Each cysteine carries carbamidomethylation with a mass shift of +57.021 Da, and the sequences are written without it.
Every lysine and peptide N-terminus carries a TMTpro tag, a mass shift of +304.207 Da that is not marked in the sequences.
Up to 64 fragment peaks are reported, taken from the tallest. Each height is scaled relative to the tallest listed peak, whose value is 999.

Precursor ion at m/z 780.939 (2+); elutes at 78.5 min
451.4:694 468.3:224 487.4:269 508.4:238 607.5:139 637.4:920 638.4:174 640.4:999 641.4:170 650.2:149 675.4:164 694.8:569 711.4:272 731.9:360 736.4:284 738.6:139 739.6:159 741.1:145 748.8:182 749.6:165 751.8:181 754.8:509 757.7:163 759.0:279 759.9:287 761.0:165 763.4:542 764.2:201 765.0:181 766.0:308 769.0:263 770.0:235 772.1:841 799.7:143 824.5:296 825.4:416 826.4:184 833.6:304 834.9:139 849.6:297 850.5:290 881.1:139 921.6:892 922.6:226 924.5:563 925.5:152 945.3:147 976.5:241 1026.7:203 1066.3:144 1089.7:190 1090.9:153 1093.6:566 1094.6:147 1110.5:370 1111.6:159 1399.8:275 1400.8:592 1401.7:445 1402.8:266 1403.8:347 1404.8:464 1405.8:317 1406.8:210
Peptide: YGN[Deamidated]ANVWK
How sure: 0.98
Modified residues: deamidation on N3 | Chemical formula: C60[13C]14H111N13[15N]4O19 | Bond coverage: 6 of 7
Peak assignments:
451.4 → y1
468.3 → b1
637.4 → y2
638.4 → y2 M+1
640.4 → b3
641.4 → b3 M+1
711.4 → b4
736.4 → y3
772.1 → parent-H2O²⁺
825.4 → b5
826.4 → b5 M+1
850.5 → y4
921.6 → y5
922.6 → y5 M+1
924.5 → b6
925.5 → b6 M+1
1093.6 → y7
1094.6 → y7 M+1
1110.5 → b7
1111.6 → b7 M+1

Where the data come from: Sampled organism(s): Rattus norvegicus. Study of how the GLP-1 receptor agonist liraglutide changes the proteome and phosphoproteome of the rat neurointermediate lobe of the pituitary. Male and female rats received liraglutide or saline vehicle, either once (4 h) or daily for 14 days. Samples were TMT-labelled, pooled and fractionated. Conditions of this sample: material: neurointermediate lobe of pituitary; strain: Sprague Dawley; fraction: 10. Digestion: trypsin. For these measurements the instrument was Orbitrap Fusion Lumos and fragmentation was done by CID. Fragment m/z values are accurate only to about 0.5.